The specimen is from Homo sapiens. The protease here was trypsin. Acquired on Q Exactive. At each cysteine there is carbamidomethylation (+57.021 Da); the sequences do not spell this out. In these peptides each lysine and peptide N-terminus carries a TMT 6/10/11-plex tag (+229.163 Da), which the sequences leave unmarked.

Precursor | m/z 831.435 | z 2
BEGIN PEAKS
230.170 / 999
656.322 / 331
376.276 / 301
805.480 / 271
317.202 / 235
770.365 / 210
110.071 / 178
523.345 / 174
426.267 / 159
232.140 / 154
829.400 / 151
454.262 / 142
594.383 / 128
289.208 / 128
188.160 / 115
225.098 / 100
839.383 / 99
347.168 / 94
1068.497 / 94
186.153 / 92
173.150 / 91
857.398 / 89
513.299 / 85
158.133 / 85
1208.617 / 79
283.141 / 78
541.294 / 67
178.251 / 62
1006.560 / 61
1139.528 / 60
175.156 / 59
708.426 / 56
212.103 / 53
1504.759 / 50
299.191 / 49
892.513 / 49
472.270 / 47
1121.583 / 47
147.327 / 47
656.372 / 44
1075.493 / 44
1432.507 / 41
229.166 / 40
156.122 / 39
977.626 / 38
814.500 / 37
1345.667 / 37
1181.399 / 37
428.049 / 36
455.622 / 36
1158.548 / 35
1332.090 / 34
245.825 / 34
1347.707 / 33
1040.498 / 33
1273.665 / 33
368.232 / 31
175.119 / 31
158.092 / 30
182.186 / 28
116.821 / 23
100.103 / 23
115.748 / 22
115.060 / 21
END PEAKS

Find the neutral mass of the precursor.
It comes to 1660.855 Da, via (m/z − 1.00728) × 2.

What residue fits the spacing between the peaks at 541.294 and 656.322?
The observed gap, 115.028, agrees with the residue mass of aspartate (D), 115.027.

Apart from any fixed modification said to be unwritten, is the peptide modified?
The answer is no.

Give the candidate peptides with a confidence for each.
SHSDNSPNAFK (0.99)

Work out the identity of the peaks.
whole tag = 230.170; b4 = 656.322; y1 = 376.276; y5 = 805.480; b1 = 317.202; b5 = 770.365; imm. H = 110.071; y2 = 523.345; a2 = 426.267; a6 = 829.400; b2 = 454.262; y3 = 594.383; a1 = 289.208; int HS = 225.098; b6-H2O = 839.383; b8 = 1068.497; b6 = 857.398; a3 = 513.299; y9 = 1208.617; int PNA = 283.141; b3 = 541.294; y7 = 1006.560; b9 = 1139.528; y4 = 708.426; int PN = 212.103; y6 = 892.513; y8 = 1121.583; y10 = 1345.667; a8 = 1040.498

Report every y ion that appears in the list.
y1, y2, y3, y4, y5, y6, y7, y8, y9 and y10.